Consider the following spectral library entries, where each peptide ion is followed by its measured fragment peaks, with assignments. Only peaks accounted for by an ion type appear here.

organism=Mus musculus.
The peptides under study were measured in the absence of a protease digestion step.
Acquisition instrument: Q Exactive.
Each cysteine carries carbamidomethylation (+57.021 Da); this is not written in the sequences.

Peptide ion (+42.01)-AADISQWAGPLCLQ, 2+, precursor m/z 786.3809
101.07	5	Q immonium
114.06	16	b1
130.05	34	y1-NH3
133.04	11	C(cam) immonium
147.08	64	y1
159.09	9	W immonium
185.09	21	b2
226.12	12	int. AGP
260.16	36	y2
268.16	6	int. GPL
300.12	99	b3
339.20	4	int. AGPL
371.17	14	int. PLC
385.21	35	a4
402.18	10	y3-H2O
413.20	100	b4
420.19	24	y3
428.20	13	int. GPLC
473.21	7	int. SQWA
482.22	20	b5-H2O
484.26	4	int. PLCL
500.23	35	b5
610.28	10	b6-H2O
628.30	5	b6
630.33	29	y5
687.35	57	y6
758.38	14	y7
814.37	47	b7
885.41	8	b8
942.44	8	b9
944.46	19	y8
Estimated probability: 0.99

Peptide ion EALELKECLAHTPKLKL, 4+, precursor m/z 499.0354
102.06	17	a1
110.07	57	H immonium
132.10	13	y1
173.09	9	a2
201.09	5	b2
242.19	9	y2-H2O
260.20	7	y2
296.16	7	b3-H2O
598.43	10	y5
621.34	6	b16³⁺
655.37	14	y11²⁺
1291.71	23	y11-H2O
1419.81	20	y12-H2O
1437.82	40	y12
1532.89	24	y13-H2O
1550.90	65	y13
1661.93	100	y14-H2O
1679.94	40	y14
Estimated probability: 0.99

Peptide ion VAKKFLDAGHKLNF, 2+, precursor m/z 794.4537
110.07	28	H immonium
120.08	13	F immonium
143.12	10	a2
280.13	10	y2
299.21	12	b3
427.30	12	b4
521.31	21	y4
574.37	16	b5
645.88	21	b12-H2O²⁺
703.40	10	b13-NH3²⁺
709.40	22	y12²⁺
715.39	12	y6
769.40	24	y7-NH3
786.43	19	y7
802.48	24	b7
901.46	18	y8
1014.53	20	y9
1067.60	20	b10
1161.60	56	y10
1195.68	60	b11
1289.69	33	y11
1308.77	73	b12
1422.82	100	b13
1488.82	30	y13
Estimated probability: 0.99

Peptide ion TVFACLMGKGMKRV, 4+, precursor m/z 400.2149
120.08	72	F immonium
133.04	9	C(cam) immonium
173.13	69	a2
183.11	2	b2-H2O
186.12	5	int. GK
191.12	21	int. FA-CO
201.12	12	b2
219.11	8	int. FA
232.07	6	int. AC
246.13	10	int. CL-CO
274.12	5	int. CL
274.19	2	y2
317.16	2	int. MGK
345.16	4	int. ACL
348.19	4	b3
379.14	4	int. FAC
402.28	3	y3
405.16	2	int. CLM
419.23	2	b4
533.32	2	y4
699.36	2	y12²⁺
701.41	1	y6-NH3
718.44	7	y6
775.46	42	y7
889.46	2	y8-NH3
906.50	59	y8
1019.58	34	y9
1162.59	8	y10-NH3
1179.62	100	y10
1250.65	79	y11
1397.71	27	y12
Estimated probability: 0.99